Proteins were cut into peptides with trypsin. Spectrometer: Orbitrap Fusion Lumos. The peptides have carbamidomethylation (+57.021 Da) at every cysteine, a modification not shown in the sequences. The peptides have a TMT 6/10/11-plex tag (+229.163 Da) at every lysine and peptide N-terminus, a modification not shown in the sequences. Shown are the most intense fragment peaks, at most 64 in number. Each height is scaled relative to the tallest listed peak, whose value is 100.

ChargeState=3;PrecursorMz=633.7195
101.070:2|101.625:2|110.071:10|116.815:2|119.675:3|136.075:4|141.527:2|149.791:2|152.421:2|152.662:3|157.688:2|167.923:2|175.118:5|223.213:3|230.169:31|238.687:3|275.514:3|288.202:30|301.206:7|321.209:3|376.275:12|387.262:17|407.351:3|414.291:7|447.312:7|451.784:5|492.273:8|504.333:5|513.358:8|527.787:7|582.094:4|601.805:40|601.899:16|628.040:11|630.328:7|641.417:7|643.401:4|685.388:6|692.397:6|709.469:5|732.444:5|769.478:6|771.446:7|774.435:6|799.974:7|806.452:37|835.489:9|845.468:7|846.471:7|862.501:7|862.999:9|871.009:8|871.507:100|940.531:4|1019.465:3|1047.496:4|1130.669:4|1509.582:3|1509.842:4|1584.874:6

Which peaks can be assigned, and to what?
101.07 → imm Q
230.17 → tag ion
301.21 → b1+
376.28 → y1+
387.26 → y4++
414.29 → b2+
451.78 → y5++
504.33 → y2+
513.36 → b3+
628.04 → prec-NH3+++
641.42 → b4+
643.40 → y3-NH3+
685.39 → y9-NH3++
769.48 → b5+
799.97 → y11++
1130.67 → y7+

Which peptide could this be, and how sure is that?
ALVQQVEELRQK
How sure: almost certain, 99%

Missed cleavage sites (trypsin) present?
1, located after R10.

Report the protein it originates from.
Apolipoprotein A-IV (APOA4, M3W955), residues 317 to 328.

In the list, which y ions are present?
y1, y2, y4, y5, y7 and y11.

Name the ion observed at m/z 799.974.
The ion at m/z 799.974 is y11++, corresponding to the last 11 residues (LVQQVEELRQK), charge 2+.